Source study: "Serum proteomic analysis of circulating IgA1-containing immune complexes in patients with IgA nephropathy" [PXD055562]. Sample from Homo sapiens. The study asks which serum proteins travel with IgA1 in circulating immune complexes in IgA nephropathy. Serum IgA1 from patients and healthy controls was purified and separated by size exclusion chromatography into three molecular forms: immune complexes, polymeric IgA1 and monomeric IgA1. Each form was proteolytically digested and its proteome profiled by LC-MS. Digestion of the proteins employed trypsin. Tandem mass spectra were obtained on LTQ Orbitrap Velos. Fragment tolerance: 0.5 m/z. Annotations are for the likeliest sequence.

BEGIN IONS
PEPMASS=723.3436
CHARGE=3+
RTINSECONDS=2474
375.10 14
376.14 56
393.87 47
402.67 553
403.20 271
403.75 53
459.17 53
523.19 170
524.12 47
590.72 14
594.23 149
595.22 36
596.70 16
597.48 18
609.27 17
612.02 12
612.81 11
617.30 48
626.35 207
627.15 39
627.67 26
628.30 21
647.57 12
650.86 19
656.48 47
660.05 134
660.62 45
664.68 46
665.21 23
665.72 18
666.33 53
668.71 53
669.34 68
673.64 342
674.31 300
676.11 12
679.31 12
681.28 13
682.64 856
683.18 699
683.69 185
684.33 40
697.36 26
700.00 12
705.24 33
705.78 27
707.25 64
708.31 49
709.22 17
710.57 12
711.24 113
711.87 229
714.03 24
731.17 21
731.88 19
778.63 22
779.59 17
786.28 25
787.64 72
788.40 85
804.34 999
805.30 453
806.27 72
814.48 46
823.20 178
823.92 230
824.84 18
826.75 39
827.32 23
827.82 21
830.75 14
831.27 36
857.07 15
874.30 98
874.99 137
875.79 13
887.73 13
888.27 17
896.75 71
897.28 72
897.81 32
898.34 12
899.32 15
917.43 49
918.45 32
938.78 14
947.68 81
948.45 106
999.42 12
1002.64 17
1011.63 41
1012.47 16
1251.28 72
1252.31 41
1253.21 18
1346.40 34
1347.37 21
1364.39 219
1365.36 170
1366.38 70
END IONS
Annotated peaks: 376.14 [y(3) +TQK], 523.19 [y(4) +F], 594.23 [y(5) +A], 707.25 [y(6) +L], 804.34 [y(7) +P], 402.67 [y(7)^2], 917.43 [y(8) +L], 627.67 [y(11)^2 +HEA], 656.48 [y(12)^2 +G], 705.78 [y(13)^2 +V], 874.30 [y(16)^2 +SCM[+15.9949]], 948.45 [y(17)^2 +F], 1251.28 [b(12)], 626.35 [b(12)^2], 1364.39 [b(13) +L], 682.64 [b(13)^2], 731.17 [b(14)^2 +P], 823.20 [b(16)^2 +LA], 786.28 [y(7)-18], 660.05 [y(18)-18^3], 673.64 [b(13)-18^2], 524.12 [y(4) iso1], 595.22 [y(5) iso1], 805.30 [y(7) iso1], 918.45 [y(8) iso1], 1252.31 [b(12) iso1], 1365.36 [b(13) iso1]
Likeliest peptide: GDTFSCM[+15.9949]VGHEALPLAFTQK [0.99]
Mods: oxidation on M7 | Chemical formula: C95H146N24O30S2 | Monoisotopic mass: 2167.0078 Da | Precursor error: +0.5 ppm | Neutral mass: 2167.009 Da